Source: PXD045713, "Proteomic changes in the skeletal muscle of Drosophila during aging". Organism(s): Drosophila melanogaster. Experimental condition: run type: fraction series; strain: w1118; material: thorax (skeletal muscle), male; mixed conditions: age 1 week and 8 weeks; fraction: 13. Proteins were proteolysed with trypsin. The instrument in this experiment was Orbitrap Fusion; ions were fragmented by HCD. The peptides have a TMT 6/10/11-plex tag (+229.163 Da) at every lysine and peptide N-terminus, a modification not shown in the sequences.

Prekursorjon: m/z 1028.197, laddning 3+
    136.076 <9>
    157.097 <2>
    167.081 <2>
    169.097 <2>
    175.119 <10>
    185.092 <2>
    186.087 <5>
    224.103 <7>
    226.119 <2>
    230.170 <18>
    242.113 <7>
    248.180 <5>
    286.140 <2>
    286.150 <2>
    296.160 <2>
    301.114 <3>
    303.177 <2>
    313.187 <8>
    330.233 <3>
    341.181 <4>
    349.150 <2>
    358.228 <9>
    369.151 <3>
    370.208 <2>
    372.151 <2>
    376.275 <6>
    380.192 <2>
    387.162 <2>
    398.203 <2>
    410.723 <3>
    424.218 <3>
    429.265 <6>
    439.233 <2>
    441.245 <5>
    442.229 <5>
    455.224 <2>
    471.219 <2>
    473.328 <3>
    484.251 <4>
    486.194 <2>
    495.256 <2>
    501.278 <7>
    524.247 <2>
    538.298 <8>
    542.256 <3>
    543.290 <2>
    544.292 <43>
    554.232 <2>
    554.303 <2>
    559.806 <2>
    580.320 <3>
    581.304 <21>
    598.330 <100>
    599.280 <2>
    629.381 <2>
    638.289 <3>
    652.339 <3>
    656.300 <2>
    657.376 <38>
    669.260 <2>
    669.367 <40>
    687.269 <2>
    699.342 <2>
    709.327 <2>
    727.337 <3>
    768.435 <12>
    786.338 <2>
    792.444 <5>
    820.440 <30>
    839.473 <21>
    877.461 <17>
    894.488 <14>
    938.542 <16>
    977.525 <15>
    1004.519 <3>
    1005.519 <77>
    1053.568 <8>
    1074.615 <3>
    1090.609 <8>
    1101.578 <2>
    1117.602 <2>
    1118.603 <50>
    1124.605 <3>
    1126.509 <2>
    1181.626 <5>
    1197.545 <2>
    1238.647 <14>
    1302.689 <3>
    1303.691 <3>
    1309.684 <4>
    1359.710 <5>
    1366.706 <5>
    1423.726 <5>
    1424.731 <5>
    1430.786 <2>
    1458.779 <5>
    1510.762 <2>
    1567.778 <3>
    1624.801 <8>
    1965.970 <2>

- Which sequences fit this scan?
  QADLYGQLPSGVGGSGGAGGADVAVAPPTQR
Probability correct: 0.99

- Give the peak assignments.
  y1	175.119
y2	303.177
y4	501.278
y5	598.330
y6	669.367
y7	768.435
y8	839.473
y9	938.542
y10	1053.568
y11	1124.605
y12	1181.626
y13	1238.647
y14	1309.684
y15	1366.706
y16	1423.726
y17	1510.762
y18	1567.778
y19	1624.801
b1	358.228
b2	429.265
b3	544.292
b4	657.376
b5	820.440
b6	877.461
b7	1005.519
b8	1118.603
b10	1302.689
b11	1359.710
b12	1458.779
y2-NH3	286.150
y4-NH3	484.251
y5-H2O	580.320
y5-NH3	581.304
y6-NH3	652.339
b8-NH3	1101.578
a1	330.233
a4	629.381
a5	792.444
a7	977.525
a8	1090.609
a12	1430.786
int(GV)	157.097
int(PS-H2O)	167.081
int(AP)	169.097
int(PS)	185.092
int(GQ)	186.087
int(PSG-H2O)	224.103
int(PSG)	242.113
int(ADV)	286.140
int(PPT)	296.160
int(GGAD)	301.114
int(PSGV)	341.181
int(YGQ)	349.150
int(PSGVG)	398.203
int(PPTQ)	424.218
int(PSGVGG)	455.224
Imm-Y	136.076
whole tag	230.170
b10 M+1	1303.691
y16 M+1	1424.731